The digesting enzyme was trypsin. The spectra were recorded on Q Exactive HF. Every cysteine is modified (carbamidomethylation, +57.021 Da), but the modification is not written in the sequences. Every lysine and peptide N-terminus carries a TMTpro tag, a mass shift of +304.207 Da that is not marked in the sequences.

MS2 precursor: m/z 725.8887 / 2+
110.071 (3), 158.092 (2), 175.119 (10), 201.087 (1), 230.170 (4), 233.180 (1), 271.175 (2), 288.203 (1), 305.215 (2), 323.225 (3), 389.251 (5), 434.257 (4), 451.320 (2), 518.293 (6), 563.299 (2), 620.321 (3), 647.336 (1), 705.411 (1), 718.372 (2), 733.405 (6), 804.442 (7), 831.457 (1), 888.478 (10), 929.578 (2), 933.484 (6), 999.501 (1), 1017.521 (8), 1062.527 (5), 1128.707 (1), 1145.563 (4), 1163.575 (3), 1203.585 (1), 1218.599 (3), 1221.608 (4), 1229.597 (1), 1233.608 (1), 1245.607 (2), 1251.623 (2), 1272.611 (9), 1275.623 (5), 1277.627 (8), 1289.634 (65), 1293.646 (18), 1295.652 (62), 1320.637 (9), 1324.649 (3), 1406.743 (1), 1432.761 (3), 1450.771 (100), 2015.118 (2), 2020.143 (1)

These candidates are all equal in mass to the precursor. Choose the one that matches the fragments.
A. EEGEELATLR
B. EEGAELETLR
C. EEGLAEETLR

C

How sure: near certain
Peak identities: 1450.771 -> precursor, 175.119 -> y1, 888.478 -> y8, 1017.521 -> y9, 804.442 -> b5, 733.405 -> b4, 933.484 -> b6, 518.293 -> y4, 389.251 -> y3, 1062.527 -> b7, 1145.563 -> b8-H2O, 434.257 -> b1, 620.321 -> b3, 1163.575 -> b8, 563.299 -> b2, 305.215 -> intact tag, 718.372 -> y6, 158.092 -> y1-NH3, 271.175 -> y2-NH3, 288.203 -> y2, 705.411 -> a4, 999.501 -> y9-H2O, 831.457 -> y7, 647.336 -> y5